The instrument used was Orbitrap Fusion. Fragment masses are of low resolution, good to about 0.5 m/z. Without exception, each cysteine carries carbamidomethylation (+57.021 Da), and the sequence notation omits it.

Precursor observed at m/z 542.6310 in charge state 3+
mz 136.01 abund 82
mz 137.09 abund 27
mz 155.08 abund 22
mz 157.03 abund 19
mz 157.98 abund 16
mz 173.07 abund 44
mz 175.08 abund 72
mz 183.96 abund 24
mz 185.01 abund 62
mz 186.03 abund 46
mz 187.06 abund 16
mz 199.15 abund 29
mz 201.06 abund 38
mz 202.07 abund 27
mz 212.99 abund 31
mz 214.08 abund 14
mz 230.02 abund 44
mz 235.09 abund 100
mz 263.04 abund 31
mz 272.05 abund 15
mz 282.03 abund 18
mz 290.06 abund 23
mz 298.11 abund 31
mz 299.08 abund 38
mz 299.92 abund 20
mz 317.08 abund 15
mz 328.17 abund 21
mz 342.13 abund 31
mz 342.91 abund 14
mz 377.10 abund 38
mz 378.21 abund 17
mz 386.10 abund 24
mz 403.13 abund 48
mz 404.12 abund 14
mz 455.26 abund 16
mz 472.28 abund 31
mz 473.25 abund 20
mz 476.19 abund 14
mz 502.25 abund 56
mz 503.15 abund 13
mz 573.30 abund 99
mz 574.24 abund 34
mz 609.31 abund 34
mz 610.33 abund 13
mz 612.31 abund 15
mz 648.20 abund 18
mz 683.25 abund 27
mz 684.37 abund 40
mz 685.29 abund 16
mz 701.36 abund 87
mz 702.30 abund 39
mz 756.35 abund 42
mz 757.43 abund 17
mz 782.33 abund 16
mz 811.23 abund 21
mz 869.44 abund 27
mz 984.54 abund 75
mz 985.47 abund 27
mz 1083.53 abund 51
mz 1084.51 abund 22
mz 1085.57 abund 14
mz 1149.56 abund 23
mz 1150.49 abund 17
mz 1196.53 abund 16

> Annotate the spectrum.
155.08: y1 +K[Label:13C(6)15N(2)]
472.28: y4 +GLF
609.31: y5 +H
756.35: y6 +F
869.44: y7 +I
984.54: y8 +D
1083.53: y9 +V
1196.53: y10 +I
230.02: b2 +ND
317.08: b3 +S
272.05: b5 2+ +II
455.26: y4-NH3
212.99: b2-NH3
299.08: b3-H2O
610.33: y5 M+1
757.43: y6 M+1
985.47: y8 M+1
1084.51: y9 M+1

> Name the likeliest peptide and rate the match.
NDSIIVDIFHGLFK[Label:13C(6)15N(2)]
Certainty: 99%
Other candidates: none close

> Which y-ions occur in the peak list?
y1, y4, y5, y6, y7, y8, y9 and y10.

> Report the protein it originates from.
Ubiquitin carboxyl-terminal hydrolase 15 (USP15, Q9Y4E8), residues 430 to 443.